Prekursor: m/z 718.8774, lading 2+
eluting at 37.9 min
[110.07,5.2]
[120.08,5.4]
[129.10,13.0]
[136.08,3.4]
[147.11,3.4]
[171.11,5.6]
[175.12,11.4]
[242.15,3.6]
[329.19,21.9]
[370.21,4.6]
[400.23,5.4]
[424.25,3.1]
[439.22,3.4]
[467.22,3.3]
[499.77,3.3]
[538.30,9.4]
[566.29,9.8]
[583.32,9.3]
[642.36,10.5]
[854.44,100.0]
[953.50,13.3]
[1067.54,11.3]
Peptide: LGAQNVPDELAPGR [99%]
Mods: none | Elemental formula: C61H101N19O21 | Theoretical neutral mass: 1435.7419 Da | Error: -1.2 ppm | Explained intensity: 81% | Backbone bonds with an ion: 9 of 13 | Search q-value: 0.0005 | From protein: Methionyl-tRNA formyltransferase (fmt, Q0RF89) | Residues: 250-263 | Species: Frankia alni | Neutral mass: 1435.740 Da
Annotated peaks: y8 (854.44); y3 (329.19); y9 (953.50); y1 (175.12); y10 (1067.54); y6 (642.36); b6-NH3 (566.29); b6 (583.32); b2 (171.11); y4 (400.23); b4 (370.21); b3 (242.15); b5-NH3 (467.22)

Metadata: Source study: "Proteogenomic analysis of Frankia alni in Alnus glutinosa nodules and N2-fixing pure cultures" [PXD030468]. Sample source (organism): Frankia alni. The digesting enzyme was trypsin. The instrument was Q Exactive HF.